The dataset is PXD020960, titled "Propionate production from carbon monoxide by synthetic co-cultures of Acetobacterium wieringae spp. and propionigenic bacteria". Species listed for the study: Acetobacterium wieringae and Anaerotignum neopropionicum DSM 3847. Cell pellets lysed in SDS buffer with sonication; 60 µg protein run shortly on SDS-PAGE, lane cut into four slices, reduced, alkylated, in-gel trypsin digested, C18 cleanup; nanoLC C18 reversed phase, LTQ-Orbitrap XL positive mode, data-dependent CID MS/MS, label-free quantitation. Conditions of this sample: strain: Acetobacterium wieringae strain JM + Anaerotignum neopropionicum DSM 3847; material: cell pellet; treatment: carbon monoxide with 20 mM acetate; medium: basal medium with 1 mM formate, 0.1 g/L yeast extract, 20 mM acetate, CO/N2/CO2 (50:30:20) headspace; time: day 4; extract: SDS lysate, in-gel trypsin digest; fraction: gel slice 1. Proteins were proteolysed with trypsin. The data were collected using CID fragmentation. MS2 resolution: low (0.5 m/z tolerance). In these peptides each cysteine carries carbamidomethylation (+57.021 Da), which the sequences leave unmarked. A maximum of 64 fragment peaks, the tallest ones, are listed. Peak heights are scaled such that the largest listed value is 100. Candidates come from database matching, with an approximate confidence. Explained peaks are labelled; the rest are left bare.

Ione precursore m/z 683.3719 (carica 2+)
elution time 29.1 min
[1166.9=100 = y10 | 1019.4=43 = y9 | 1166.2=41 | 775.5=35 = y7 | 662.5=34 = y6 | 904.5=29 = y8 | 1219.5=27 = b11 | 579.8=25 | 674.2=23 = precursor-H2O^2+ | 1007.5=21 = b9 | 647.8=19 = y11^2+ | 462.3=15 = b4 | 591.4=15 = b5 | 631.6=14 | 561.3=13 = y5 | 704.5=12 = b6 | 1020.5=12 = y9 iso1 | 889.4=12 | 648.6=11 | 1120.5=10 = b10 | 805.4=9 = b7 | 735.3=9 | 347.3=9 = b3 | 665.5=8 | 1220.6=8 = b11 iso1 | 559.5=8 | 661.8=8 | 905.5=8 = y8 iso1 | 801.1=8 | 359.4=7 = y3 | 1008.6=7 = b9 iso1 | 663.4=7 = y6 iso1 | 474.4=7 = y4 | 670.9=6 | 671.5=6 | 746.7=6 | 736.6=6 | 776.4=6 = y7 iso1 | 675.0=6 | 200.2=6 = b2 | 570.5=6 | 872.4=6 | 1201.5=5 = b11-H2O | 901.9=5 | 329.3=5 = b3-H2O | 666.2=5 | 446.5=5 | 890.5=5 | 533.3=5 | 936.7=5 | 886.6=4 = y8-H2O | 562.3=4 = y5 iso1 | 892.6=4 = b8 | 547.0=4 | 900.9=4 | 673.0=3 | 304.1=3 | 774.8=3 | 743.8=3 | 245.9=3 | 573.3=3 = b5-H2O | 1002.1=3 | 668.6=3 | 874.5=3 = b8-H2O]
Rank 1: AKFDELTSDLVK, 99%
Precursor error: +7.7 ppm | Matched intensity: 68% | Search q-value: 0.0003 | Neutral mass: 1364.729 Da | Residues whose order the peaks leave open: none